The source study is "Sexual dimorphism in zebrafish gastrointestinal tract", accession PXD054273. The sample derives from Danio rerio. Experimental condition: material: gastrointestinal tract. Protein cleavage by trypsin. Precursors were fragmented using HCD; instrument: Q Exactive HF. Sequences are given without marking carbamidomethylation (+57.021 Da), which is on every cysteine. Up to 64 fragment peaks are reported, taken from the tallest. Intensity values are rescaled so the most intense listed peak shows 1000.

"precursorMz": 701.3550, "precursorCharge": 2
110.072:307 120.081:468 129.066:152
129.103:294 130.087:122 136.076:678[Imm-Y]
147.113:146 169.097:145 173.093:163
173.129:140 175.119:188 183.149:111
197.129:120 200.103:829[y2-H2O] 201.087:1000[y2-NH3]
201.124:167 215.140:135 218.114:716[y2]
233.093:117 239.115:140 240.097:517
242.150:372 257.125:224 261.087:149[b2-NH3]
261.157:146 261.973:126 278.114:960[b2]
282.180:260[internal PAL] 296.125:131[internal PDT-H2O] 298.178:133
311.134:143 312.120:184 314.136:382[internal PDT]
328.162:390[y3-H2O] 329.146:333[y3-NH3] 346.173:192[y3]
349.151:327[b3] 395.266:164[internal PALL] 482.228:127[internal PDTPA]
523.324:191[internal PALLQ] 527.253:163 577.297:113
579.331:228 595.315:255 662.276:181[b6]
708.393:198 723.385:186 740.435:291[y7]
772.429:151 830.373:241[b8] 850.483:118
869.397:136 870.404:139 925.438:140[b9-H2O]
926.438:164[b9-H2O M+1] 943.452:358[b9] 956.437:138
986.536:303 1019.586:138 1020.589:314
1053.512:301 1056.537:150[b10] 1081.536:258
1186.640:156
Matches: {"YNAPDTPALLQQA": "99%"}
Mods: none | Monoisotopic mass: 1400.6936 Da | Mass error: +1.3 ppm | Share of listed intensity explained: 51% | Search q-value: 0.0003 | Protein match: chymotrypsin (ctrb.1, Q7SX97) | Protein positions: 164-176 | Cleavage: one end was not made by the enzyme